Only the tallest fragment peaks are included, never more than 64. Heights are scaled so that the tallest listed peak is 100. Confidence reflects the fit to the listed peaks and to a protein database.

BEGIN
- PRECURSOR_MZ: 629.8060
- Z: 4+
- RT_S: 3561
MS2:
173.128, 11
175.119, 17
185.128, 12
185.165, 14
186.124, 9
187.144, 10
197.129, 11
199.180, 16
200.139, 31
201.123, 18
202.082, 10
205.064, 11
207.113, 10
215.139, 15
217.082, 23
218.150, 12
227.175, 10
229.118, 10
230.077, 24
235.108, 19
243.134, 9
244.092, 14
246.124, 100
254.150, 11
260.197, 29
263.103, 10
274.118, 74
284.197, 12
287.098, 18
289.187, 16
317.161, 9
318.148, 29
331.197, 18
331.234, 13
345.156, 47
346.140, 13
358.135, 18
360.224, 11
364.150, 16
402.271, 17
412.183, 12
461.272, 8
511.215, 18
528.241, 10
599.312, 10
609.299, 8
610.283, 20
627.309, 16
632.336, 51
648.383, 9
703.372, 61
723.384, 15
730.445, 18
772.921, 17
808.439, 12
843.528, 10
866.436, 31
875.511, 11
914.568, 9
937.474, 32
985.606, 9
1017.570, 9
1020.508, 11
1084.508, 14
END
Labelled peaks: {"y2+": 218.150, "y3+": 289.187, "y4+": 360.224, "y5+": 461.272, "y7+": 632.336, "y8+": 703.372, "y9+": 866.436, "y10+": 937.474, "y11+": 1084.508, "b2+": 230.077, "b3+": 287.098, "b4+": 358.135, "b6+": 528.241, "b7+": 627.309, "y2-H2O+": 200.139, "y2-NH3+": 201.123, "y11-CH4SO+": 1020.508, "b6-NH3+": 511.215, "b7-H2O+": 609.299, "b7-NH3+": 610.283, "a2+": 202.082, "a7+": 599.312, "internal DGA": 244.092, "internal TDF-H2O": 346.140, "internal TDF": 364.150}
Call: NDGALGVITDFTDIM[Oxidation]AYAGNTAAAK
Est. probability: 0.99
PTMs: oxidation on M15
Monoisotopic mass: 2515.1901 Da
Share of listed intensity explained: 41%
Backbone bonds with an ion: 14 of 24
From protein: Major outer membrane protein OmpU (ompU, B6END2)
Taxon: Aliivibrio salmonicida
Measured neutral mass: 2515.195 Da
Stretches of unproven order: N1-D2, L5-G6, I8-I14, G19-N20, A24-K25
Probable co-eluting peptide: M[Oxidation]GLLASALEAAISLAKPSK (3+), giving b2+ 205.064, b3+ 318.148, y3+ 331.197, y7+ 730.445, y8+ 843.528, y9+ 914.568, y10+ 985.606

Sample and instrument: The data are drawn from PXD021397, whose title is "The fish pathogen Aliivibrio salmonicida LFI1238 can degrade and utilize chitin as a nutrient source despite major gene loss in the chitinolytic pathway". Sample: Aliivibrio salmonicida LFI1238. Experimental condition: strain: LFI1238; medium: minimal medium with 1% beta-chitin as sole carbon source; time: mid-exponential phase. Digestion: trypsin. The peptide ions were fragmented by HCD; the mass spectrometer was Q Exactive.